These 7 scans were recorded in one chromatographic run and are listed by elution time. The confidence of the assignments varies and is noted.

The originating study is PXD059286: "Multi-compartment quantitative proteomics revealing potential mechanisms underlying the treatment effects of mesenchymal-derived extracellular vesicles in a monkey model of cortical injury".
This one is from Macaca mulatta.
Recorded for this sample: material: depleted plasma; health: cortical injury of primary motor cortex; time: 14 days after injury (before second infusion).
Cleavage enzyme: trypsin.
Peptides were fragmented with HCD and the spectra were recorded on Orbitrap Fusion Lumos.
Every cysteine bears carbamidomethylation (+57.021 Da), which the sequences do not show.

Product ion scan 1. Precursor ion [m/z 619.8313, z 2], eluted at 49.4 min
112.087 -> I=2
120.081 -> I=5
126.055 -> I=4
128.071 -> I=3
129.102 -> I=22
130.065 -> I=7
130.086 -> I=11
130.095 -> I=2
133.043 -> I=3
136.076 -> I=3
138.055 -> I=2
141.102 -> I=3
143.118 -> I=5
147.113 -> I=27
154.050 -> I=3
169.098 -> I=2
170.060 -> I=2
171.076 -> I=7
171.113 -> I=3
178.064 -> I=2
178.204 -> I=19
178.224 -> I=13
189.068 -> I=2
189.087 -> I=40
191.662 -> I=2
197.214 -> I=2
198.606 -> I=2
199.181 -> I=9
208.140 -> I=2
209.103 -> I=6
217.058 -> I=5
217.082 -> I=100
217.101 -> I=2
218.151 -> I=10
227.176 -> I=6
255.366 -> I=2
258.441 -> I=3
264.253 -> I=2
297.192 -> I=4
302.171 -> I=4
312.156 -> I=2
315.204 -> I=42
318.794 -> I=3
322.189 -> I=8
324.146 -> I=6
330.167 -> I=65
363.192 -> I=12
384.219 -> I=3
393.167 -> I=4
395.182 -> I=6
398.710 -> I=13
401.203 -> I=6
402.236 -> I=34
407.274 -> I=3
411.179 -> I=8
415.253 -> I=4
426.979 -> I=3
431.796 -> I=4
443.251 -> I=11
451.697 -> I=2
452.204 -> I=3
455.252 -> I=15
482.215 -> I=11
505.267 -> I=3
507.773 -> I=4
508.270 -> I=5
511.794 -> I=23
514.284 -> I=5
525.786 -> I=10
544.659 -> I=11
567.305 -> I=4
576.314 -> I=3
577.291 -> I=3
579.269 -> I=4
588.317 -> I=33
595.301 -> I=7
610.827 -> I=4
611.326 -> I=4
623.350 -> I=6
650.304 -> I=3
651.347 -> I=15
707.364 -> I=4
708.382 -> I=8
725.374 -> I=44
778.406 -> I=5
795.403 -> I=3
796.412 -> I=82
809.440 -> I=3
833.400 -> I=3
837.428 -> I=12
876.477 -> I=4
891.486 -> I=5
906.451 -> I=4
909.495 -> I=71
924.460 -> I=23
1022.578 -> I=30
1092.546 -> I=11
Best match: SEIIAHWSPAK
Match confidence: near certain, 99%
Lower-ranked matches: none found
Mods: none
Theoretical neutral mass: 1237.6455 Da
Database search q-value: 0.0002
Interpreted peaks: 129.102 y1-H2O, 130.086 y1-NH3, 141.102 int PA-CO, 147.113 y1, 169.098 int PA, 189.087 a2, 199.181 int II-CO, 209.103 int AH, 217.082 b2, 218.151 y2, 227.176 int II, 297.192 y3-H2O, 302.171 a3, 312.156 b3-H2O, 315.204 y3, 322.189 int IAH, 324.146 int HW, 330.167 b3, 363.192 y6 2+, 393.167 int HWS-H2O, 395.182 int AHW, 398.710 y7 2+, 402.236 y4, 411.179 int HWS, 415.253 a4, 443.251 b4, 455.252 y8 2+, 482.215 int AHWS, 508.270 int IAHW, 511.794 y9 2+, 514.284 b5, 567.305 y10-H2O 2+, 576.314 y10 2+, 588.317 y5, 610.827 p-H2O 2+, 611.326 p-H2O 2+ iso1, 623.350 a6, 651.347 b6, 707.364 y6-H2O, 725.374 y6, 778.406 y7-H2O, 796.412 y7, 837.428 b7, 891.486 y8-H2O, 906.451 b8-H2O, 909.495 y8, 924.460 b8, 1022.578 y9, 1092.546 b10

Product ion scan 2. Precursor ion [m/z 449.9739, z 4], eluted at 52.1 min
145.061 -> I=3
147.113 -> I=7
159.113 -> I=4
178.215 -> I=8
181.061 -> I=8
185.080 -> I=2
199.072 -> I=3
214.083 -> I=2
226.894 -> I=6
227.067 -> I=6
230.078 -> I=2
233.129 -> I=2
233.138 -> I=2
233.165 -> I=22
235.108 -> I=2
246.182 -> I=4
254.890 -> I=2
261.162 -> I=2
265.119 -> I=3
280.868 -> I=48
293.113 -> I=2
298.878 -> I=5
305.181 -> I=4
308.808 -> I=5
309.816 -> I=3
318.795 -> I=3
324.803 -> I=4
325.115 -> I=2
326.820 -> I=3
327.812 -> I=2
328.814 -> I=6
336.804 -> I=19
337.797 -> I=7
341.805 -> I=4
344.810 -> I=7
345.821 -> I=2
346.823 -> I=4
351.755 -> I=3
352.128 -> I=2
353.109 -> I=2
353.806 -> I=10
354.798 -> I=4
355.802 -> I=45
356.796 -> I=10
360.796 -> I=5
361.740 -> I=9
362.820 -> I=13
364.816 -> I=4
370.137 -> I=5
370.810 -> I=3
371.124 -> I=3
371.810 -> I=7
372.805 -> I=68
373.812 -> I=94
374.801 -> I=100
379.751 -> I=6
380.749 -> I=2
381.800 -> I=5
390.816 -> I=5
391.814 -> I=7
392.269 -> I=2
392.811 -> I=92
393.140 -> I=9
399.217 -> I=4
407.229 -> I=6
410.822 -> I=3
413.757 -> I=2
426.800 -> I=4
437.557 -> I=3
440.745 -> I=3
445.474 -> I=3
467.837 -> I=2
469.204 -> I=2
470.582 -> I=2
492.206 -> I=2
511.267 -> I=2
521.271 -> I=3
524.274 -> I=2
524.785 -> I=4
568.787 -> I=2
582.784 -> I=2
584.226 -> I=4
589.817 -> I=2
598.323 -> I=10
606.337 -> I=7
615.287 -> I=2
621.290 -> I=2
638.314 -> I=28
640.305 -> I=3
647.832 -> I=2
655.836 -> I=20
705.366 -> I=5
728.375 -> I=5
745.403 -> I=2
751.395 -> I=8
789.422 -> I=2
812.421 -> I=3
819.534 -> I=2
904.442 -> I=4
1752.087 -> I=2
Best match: QDGSVDFGRKWNPYK
Match confidence: very likely, 90%
Lower-ranked matches: none found
Mods: none
Theoretical neutral mass: 1795.8642 Da
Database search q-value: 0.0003
Interpreted peaks: 147.113 y1, 227.067 b2-NH3, 370.137 b4-H2O, 371.124 b4-NH3, 399.217 y9 3+, 407.229 y3, 437.557 y10 3+, 445.474 p-H2O 4+, 469.204 b5-H2O, 470.582 y11 3+, 521.271 y4, 524.785 y8 2+, 584.226 b6-H2O, 598.323 y9 2+, 655.836 y10 2+, 705.366 y11 2+

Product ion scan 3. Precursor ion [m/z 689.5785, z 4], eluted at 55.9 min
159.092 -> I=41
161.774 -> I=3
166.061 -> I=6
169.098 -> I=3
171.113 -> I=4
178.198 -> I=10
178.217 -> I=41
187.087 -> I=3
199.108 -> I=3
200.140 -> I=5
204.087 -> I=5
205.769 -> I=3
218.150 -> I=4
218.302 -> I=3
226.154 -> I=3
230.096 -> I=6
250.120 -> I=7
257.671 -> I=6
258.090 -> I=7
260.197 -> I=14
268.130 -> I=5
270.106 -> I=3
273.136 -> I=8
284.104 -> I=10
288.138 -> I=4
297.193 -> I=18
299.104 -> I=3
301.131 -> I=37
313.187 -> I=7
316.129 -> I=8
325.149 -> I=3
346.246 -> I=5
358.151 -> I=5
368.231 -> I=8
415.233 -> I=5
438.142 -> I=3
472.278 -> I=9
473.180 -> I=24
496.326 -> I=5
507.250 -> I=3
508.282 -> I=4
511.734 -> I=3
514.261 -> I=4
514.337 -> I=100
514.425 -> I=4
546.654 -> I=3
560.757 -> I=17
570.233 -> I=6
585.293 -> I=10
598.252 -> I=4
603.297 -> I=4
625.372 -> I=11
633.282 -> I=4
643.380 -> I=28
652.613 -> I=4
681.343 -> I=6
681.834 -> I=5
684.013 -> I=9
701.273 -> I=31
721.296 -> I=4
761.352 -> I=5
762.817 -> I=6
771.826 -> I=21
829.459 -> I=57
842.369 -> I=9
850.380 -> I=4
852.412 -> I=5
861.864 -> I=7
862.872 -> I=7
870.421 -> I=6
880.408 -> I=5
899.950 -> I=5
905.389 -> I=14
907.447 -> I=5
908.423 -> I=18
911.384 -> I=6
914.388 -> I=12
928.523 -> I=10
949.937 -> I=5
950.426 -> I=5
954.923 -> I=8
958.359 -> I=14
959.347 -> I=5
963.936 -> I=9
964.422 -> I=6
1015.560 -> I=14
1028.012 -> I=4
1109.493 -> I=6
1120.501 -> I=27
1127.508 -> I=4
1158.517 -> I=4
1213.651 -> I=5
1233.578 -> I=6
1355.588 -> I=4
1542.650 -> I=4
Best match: YHGDPMPCPKEETPTSVWEPAKAK
Match confidence: near certain, 99%
Lower-ranked matches: none found
Mods: only the fixed ones
Theoretical neutral mass: 2754.2782 Da
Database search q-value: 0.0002
Interpreted peaks: 159.092 Imm-W, 169.098 int PA, 171.113 int TP-CO, 199.108 int TP, 200.140 y2-H2O, 218.150 y2, 226.154 int PK, 230.096 int PC-CO, 257.671 y5 2+, 258.090 int PC, 273.136 a2, 297.193 int PAK, 301.131 b2, 313.187 y6-H2O 2+, 316.129 int WE, 346.246 y3, 358.151 b3, 368.231 int PAKA, 415.233 y7 2+, 473.180 b4, 508.282 y9 2+, 514.337 y5, 570.233 b5, 585.293 int PKEET, 625.372 y6-H2O, 643.380 y6, 701.273 b6, 721.296 b12 2+, 762.817 b13-H2O 2+, 771.826 b13 2+, 829.459 y7, 861.864 b15-H2O 2+, 905.389 b16-H2O 2+, 914.388 b16 2+, 928.523 y8, 954.923 b17-H2O 2+, 958.359 b8, 963.936 b17 2+, 1015.560 y9, 1028.012 y18 2+, 1213.651 y11, 1542.650 b13

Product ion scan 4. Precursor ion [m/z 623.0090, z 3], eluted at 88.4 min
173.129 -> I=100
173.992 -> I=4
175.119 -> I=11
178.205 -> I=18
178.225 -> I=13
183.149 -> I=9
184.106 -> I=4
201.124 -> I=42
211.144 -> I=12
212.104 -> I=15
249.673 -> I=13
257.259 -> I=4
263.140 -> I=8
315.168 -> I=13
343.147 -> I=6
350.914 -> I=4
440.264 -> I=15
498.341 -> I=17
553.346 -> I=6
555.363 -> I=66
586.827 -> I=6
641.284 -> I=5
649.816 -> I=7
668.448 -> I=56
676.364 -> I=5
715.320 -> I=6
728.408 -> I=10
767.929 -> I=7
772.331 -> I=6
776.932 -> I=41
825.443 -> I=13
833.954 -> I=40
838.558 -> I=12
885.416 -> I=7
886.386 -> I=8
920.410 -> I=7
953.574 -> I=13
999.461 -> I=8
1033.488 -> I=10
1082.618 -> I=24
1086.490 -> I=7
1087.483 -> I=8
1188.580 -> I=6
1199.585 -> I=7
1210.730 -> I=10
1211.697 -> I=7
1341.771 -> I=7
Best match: TVNPNMKEDGILGPIIR
Match confidence: near certain, 99%
Lower-ranked matches: none found
Mods: none
Theoretical neutral mass: 1866.0033 Da
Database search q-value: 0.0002
Interpreted peaks: 173.129 a2, 175.119 y1, 183.149 int PI-CO, 201.124 b2, 211.144 int PI, 212.104 int NP, 249.673 y4 2+, 315.168 b3, 343.147 int PNM, 498.341 y4, 555.363 y5, 668.448 y6, 728.408 y13 2+, 767.929 y14-H2O 2+, 776.932 y14 2+, 825.443 y15-NH3 2+, 833.954 y15 2+, 838.558 y8, 953.574 y9, 1082.618 y10, 1086.490 b10, 1087.483 b10 iso1, 1199.585 b11, 1210.730 y11, 1341.771 y12

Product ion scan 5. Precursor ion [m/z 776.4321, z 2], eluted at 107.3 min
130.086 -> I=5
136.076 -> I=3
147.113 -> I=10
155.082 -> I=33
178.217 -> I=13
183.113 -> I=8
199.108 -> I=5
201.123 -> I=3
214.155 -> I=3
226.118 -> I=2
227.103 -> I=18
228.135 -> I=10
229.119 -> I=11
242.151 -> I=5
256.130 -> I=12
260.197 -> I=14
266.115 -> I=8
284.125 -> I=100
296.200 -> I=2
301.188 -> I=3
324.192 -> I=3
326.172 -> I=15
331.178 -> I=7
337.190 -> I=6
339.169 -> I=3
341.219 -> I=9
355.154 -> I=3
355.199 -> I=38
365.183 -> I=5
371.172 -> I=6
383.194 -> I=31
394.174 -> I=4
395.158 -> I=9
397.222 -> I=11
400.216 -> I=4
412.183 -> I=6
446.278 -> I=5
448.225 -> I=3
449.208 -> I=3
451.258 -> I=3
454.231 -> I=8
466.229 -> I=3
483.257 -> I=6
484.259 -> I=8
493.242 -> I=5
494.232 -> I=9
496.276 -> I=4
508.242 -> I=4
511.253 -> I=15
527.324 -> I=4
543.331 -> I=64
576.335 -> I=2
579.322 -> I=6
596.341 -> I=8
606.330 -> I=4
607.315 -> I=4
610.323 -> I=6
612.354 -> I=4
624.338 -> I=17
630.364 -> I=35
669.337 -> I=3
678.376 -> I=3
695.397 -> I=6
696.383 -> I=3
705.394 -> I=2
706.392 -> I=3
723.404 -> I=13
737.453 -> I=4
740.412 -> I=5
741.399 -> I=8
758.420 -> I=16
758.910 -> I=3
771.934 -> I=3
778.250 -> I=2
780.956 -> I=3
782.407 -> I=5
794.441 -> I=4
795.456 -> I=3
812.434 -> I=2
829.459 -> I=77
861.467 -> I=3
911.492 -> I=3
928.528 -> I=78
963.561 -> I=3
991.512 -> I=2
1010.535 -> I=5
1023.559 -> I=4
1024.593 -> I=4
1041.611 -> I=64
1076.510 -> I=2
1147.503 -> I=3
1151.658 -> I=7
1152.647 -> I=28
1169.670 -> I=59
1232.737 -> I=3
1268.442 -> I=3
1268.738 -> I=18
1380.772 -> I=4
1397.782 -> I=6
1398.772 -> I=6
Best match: GPEVQLVAQSPWLK
Match confidence: near certain, 99%
Lower-ranked matches: none found
Mods: none
Theoretical neutral mass: 1550.8457 Da
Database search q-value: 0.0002
Interpreted peaks: 130.086 y1-NH3, 147.113 y1, 155.082 b2, 199.108 int PE-CO, 201.123 int EV-CO, 214.155 int QL-CO, 227.103 int PE, 228.135 int VQ, 229.119 int EV, 242.151 int QL, 256.130 a3, 260.197 y2, 266.115 b3-H2O, 284.125 b3, 326.172 int PEV, 341.219 int VQL, 355.199 a4, 365.183 b4-H2O, 371.172 int SPW, 383.194 b4, 397.222 int PWL, 446.278 y3, 454.231 int PEVQ, 483.257 a5, 484.259 int SPWL, 493.242 b5-H2O, 494.232 b5-NH3, 511.253 b5, 543.331 y4, 576.335 y10-H2O 2+, 596.341 a6, 606.330 b6-H2O, 607.315 b6-NH3, 612.354 y5-H2O, 624.338 b6, 630.364 y5, 705.394 b7-H2O, 723.404 b7, 740.412 y6-H2O, 741.399 y6-NH3, 758.420 y6, 794.441 b8, 812.434 y7-NH3, 829.459 y7, 911.492 y8-NH3, 928.528 y8, 1024.593 y9-NH3, 1041.611 y9, 1151.658 y10-H2O, 1152.647 y10-NH3, 1169.670 y10, 1268.738 y11, 1397.782 y12

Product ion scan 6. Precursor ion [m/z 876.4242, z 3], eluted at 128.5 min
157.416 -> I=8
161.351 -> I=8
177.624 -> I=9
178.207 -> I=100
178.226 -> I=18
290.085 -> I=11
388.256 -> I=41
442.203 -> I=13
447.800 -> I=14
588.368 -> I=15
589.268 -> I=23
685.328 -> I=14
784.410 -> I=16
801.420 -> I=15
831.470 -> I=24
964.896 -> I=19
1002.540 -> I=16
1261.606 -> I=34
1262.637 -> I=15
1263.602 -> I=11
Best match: ANQQFLVYCEIDGSGNGWTVLQK
Match confidence: very likely, 90%
Lower-ranked matches: none found
Mods: only the fixed ones
Theoretical neutral mass: 2626.2486 Da
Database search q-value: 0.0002
Interpreted peaks: 388.256 y3, 442.203 b4, 588.368 y5, 589.268 b5, 685.328 b6-NH3, 801.420 b7, 831.470 y7, 1002.540 y9, 1261.606 y12

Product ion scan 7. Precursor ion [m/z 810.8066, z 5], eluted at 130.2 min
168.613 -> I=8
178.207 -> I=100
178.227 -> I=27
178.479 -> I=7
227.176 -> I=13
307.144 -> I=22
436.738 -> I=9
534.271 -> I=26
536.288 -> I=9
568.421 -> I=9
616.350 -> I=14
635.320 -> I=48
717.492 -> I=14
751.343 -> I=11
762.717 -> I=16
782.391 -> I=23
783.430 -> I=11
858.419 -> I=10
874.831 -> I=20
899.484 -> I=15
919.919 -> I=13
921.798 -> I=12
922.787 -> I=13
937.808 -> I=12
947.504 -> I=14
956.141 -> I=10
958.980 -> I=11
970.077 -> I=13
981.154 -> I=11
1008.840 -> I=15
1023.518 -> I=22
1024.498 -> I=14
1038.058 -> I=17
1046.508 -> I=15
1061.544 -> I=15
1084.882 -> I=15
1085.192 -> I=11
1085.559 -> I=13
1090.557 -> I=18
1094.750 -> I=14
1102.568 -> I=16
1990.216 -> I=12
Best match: KYNPIPSVQLMGNGFHFLAGEPRGEVLDNSFTGGICK
Match confidence: toss-up, 60%
Lower-ranked matches: something else (toss-up, 40%)
Interpreted peaks: 307.144 y2, 534.271 y5, 616.350 b5, 635.320 y6, 782.391 y7